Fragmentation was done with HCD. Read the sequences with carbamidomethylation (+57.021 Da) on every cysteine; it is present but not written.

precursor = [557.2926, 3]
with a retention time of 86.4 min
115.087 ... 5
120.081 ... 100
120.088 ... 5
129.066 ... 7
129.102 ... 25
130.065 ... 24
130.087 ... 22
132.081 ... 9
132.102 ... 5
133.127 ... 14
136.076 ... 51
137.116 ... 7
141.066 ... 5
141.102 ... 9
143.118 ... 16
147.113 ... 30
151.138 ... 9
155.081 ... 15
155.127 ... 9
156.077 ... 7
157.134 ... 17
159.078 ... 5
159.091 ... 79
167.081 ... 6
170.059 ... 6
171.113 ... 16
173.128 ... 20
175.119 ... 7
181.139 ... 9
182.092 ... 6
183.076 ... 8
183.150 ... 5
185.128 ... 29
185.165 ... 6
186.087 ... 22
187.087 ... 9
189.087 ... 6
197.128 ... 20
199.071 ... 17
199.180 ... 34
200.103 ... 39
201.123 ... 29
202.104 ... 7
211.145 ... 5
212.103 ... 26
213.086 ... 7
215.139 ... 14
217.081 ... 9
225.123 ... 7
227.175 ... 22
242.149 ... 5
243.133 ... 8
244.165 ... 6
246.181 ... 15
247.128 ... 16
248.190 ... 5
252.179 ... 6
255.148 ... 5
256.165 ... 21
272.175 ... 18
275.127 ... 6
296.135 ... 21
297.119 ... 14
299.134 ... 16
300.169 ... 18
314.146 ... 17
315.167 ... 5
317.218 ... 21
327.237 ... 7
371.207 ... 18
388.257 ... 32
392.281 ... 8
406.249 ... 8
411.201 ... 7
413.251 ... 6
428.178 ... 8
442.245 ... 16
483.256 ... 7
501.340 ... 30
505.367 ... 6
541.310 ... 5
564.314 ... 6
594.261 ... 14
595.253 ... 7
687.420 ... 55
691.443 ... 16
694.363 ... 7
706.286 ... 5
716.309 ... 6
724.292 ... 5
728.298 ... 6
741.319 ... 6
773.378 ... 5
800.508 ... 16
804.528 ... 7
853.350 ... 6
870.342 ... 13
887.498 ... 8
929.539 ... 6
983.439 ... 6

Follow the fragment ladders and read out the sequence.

Given a precursor m/z of 557.2926 and a charge of 3+, the neutral mass equals 1668.856 Da.

Reading the y ions from the C-terminus, with water plus a proton (19.018) as the start:
y1 147.113: +128.095 = K
y2 246.181: +99.068 = V
y3 317.218: +71.037 = A
y4 388.257: +71.039 = A
y5 501.340: +113.083 = L/I
y6 687.420: +186.080 = W
y7 800.508: +113.088 = L/I
y8 929.539: +129.031 = E
From the last y ion to the whole peptide (MH+): 740.32 = a gap, not read here

b series | from N-terminus | start H+ (1.007):
b2 200.103: +199.096 = tentatively A + Q, order unknown
b3 314.146: +114.043 = N
b4 411.201: +97.055 = P
b? 741.319: +330.118 = a gap, not read here
b? 983.439: +242.120 = tentatively E + L/I, or K + N, or N + Q, order unknown

These steps get as far as <gap 199.096>NP<gap 330.118>ELWLAAVK, leaving the gaps open. Any L could be I.

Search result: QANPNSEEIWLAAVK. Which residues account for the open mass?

- QA: calculated 199.096, observed 199.096
- NSE: calculated 330.118, observed 330.118
The whole peptide comes to 1668.847 Da, against 1668.856 measured.

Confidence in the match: high, 99%
Identified fragments: y1-18 = 129.102 | y1-17 = 130.087 | y1 = 147.113 | imm(W) = 159.091 | b2-18 = 182.092 | b2-17 = 183.076 | b2 = 200.103 | internal AAV = 242.149 | y2 = 246.181 | internal LAA = 256.165 | b3-18 = 296.135 | b3-17 = 297.119 | internal PNS = 299.134 | b3 = 314.146 | y3 = 317.218 | internal WLA = 371.207 | y4 = 388.257 | b4 = 411.201 | internal PNSE = 428.178 | internal WLAA = 442.245 | y5 = 501.340 | y10-18(2+) = 564.314 | b6-18 = 594.261 | b6-17 = 595.253 | y6 = 687.420 | b7-17 = 724.292 | b7 = 741.319 | y7 = 800.508 | y8 = 929.539 | b9 = 983.439